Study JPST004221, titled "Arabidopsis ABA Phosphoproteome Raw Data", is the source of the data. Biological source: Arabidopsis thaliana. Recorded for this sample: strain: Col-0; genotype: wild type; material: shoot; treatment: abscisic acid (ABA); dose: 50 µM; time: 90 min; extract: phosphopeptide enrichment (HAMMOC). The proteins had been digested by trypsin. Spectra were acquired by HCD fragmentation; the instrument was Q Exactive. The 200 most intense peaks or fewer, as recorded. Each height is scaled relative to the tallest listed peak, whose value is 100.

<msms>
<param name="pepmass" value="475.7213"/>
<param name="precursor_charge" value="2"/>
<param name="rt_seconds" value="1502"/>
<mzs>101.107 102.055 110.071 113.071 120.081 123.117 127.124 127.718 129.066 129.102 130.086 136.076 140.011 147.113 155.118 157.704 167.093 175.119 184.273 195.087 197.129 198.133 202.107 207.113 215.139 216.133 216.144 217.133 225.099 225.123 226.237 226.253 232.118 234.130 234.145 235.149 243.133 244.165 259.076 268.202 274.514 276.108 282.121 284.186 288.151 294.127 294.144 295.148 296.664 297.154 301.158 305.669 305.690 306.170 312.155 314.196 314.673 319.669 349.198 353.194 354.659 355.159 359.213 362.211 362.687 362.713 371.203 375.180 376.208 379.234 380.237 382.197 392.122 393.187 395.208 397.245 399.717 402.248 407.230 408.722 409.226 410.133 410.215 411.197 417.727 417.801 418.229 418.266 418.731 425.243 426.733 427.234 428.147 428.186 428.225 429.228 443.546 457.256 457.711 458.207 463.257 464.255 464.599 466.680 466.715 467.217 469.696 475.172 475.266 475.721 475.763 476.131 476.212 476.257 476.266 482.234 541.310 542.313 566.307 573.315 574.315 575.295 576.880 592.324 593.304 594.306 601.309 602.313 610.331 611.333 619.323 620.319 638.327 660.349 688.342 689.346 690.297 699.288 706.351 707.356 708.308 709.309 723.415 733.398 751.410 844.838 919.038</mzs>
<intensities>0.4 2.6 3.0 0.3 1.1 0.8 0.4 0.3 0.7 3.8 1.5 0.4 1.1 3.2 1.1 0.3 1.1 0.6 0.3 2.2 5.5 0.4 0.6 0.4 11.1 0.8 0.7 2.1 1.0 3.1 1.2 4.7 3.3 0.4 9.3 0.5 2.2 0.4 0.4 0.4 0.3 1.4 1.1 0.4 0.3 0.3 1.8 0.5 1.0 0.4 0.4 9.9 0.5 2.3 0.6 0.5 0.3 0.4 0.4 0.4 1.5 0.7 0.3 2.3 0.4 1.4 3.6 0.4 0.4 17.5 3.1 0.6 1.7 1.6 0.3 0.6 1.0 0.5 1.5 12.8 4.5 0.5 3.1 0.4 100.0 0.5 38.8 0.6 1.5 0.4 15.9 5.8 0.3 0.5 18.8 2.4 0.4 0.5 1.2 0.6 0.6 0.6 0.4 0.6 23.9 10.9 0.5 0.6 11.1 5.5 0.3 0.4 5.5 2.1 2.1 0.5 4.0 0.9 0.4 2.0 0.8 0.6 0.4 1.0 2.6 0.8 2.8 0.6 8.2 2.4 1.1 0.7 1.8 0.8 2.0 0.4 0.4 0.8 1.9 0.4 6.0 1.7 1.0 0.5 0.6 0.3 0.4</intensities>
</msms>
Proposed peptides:
  ELS[+79.9663]LGHSK (prob. 0.99)
Elemental formula: C37H64N11O16P
Calculated mass: 949.4270 Da
Precursor mass error: +1.1 ppm
Explained intensity: 41%
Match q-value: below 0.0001
Observed mass: 949.428 Da
Order not fixed by the main ion series: none
Labelled peaks: immonium K 101.107 | a1 102.055 | immonium H 110.071 | y1-H2O 129.102 | y1-NH3 130.086 | y1 147.113 | internal-GH-CO 167.093 | internal-GH 195.087 | a2 215.139 | y2-H2O 216.133 | a2 isotope 216.144 | internal-HS 225.099 | b2-H2O 225.123 | y2 234.145 | y2 isotope 235.149 | b2 243.133 | internal-GHS 282.121 | y6-H3PO4^2+ 305.669 | y6-H3PO4^2+ isotope 306.170 | b3-H3PO4 312.155 | y3-H2O 353.194 | y6^2+ 354.659 | y6^2+ isotope 355.159 | y7-H3PO4^2+ 362.211 | y7-H3PO4^2+ isotope 362.713 | y3 371.203 | b3-H2O 392.122 | b3 410.133 | y4-H2O 410.215 | y7^2+ 411.197 | b4-H3PO4 425.243 | precursor-H3PO4^2+ 426.733 | precursor-H3PO4^2+ isotope 427.234 | y4 428.225 | y4 isotope 429.228 | precursor-H2O^2+ 466.715 | precursor-H2O^2+ isotope 467.217 | internal-S[+79.9663]LGH 475.172 | precursor^2+ 475.721 | y5 541.310 | y5 isotope 542.313 | y6-H3PO4 610.331 | y6-H3PO4 isotope 611.333 | b6-H3PO4 619.323 | y6-H2O 690.297 | b6-H2O 699.288 | b7-H3PO4 706.351 | b7-H3PO4 isotope 707.356 | y6 708.308 | y6 isotope 709.309 | y7-H3PO4 723.415